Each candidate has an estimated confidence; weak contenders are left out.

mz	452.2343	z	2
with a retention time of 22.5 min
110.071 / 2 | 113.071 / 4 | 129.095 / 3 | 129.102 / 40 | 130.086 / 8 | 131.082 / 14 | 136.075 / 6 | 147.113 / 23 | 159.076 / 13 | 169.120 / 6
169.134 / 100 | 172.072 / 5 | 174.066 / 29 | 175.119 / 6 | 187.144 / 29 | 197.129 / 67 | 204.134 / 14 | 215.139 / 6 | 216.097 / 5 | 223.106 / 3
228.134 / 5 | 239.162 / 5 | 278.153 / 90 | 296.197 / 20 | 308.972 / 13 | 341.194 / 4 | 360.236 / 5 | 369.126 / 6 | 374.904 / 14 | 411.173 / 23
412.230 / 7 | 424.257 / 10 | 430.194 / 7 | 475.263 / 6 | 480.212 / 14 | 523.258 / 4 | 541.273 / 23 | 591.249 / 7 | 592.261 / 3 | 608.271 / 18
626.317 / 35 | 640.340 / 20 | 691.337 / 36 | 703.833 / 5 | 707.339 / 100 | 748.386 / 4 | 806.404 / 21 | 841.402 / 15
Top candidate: PVVQM(ox)EGK
Probability correct: 99%
Molecular formula: C38H66N10O13S
Theoretical neutral mass: 902.4532 Da
Backbone bonds with an ion: 6 of 7
Measured neutral mass: 902.454 Da
Fragment annotation:
110.071 / 2 ? | 113.071 / 4 ? | 129.095 / 3 ? | 129.102 / 40 y1-18 | 130.086 / 8 y1-17 | 131.082 / 14 ? | 136.075 / 6 ? | 147.113 / 23 y1 | 159.076 / 13 ? | 169.120 / 6 ?
169.134 / 100 a2 | 172.072 / 5 ? | 174.066 / 29 ? | 175.119 / 6 ? | 187.144 / 29 ? | 197.129 / 67 b2 | 204.134 / 14 y2 | 215.139 / 6 ? | 216.097 / 5 ? | 223.106 / 3 ?
228.134 / 5 int. VQ | 239.162 / 5 ? | 278.153 / 90 ? | 296.197 / 20 b3 | 308.972 / 13 ? | 341.194 / 4 ? | 360.236 / 5 ? | 369.126 / 6 ? | 374.904 / 14 ? | 411.173 / 23 ?
412.230 / 7 ? | 424.257 / 10 b4 | 430.194 / 7 ? | 475.263 / 6 ? | 480.212 / 14 y4 | 523.258 / 4 ? | 541.273 / 23 ? | 591.249 / 7 y5-17 | 592.261 / 3 ? | 608.271 / 18 y5
626.317 / 35 ? | 640.340 / 20 ? | 691.337 / 36 ? | 703.833 / 5 ? | 707.339 / 100 y6 | 748.386 / 4 ? | 806.404 / 21 y7 | 841.402 / 15 ?

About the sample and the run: The biological material was derived from Homo sapiens. The spectra were recorded with HCD fragmentation.